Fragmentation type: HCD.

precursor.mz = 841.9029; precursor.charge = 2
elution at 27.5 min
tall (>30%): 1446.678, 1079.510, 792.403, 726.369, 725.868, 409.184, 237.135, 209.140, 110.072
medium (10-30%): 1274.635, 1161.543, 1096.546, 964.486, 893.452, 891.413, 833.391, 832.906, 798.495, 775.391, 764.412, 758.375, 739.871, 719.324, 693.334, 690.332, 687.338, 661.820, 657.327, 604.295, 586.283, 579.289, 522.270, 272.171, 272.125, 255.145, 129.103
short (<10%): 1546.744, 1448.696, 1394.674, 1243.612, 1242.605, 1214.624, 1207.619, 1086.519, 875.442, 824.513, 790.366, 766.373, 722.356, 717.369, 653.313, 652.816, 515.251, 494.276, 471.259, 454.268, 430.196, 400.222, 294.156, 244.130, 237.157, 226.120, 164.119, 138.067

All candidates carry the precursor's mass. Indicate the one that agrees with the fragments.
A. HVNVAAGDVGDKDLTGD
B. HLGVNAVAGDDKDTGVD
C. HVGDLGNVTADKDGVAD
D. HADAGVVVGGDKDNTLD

C (HVGDLGNVTADKDGVAD).

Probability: 0.99
Annotation:
ion	m/z
imm. H	110.072
a2	209.140
b2	237.135
internal DK	244.130
internal VGD	272.125
b3	294.156
internal KDGV	400.222
b4	409.184
internal ADKD	430.196
a5	494.276
b5	522.270
b6	579.289
y6-H2O	586.283
y6	604.295
b13-H2O 2+	652.816
b13-NH3 2+	653.313
b13 2+	661.820
b14 2+	690.332
b7	693.334
y7	719.324
b15 2+	739.871
a8	764.412
b16-H2O 2+	766.373
b16 2+	775.391
y8	790.366
b8	792.403
p-H2O 2+	832.906
p-NH3 2+	833.391
b9-H2O	875.442
y9	891.413
b9	893.452
b10	964.486
b11	1079.510
y11-H2O	1086.519
y12	1161.543
b12	1207.619
y13	1274.635
y15	1446.678